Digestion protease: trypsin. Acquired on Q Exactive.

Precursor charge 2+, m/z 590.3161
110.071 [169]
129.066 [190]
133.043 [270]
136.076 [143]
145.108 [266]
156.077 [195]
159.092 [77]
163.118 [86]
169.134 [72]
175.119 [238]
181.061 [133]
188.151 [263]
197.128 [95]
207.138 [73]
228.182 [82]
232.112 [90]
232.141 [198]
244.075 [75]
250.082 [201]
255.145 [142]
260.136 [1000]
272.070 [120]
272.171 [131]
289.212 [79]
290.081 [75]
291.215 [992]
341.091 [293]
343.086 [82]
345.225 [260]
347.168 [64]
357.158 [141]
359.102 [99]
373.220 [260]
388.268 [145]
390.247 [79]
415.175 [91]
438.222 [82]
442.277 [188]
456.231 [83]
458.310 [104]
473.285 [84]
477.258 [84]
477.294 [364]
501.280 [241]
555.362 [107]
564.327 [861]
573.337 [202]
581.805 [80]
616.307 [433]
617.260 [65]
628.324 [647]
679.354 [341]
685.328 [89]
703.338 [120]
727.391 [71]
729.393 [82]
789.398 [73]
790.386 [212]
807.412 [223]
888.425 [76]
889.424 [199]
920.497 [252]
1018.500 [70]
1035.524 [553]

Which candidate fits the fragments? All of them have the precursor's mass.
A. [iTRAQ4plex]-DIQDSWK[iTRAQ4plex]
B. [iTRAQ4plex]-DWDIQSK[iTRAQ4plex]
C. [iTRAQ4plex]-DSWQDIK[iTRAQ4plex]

A, [iTRAQ4plex]-DIQDSWK[iTRAQ4plex].

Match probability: 0.99
Peak labels: tag ion (145.108) | Imm-W (159.092) | a1 (232.141) | b1 (260.136) | y1 (291.215) | a2 (345.225) | b2 (373.220) | a3 (473.285) | y2 (477.294) | b3 (501.280) | y3 (564.327) | precursor-NH3++ (581.805) | b4 (616.307) | y4 (679.354) | b5-H2O (685.328) | b5 (703.338) | y5-H2O (789.398) | y5-NH3 (790.386) | y5 (807.412) | b6 (889.424) | y6 (920.497)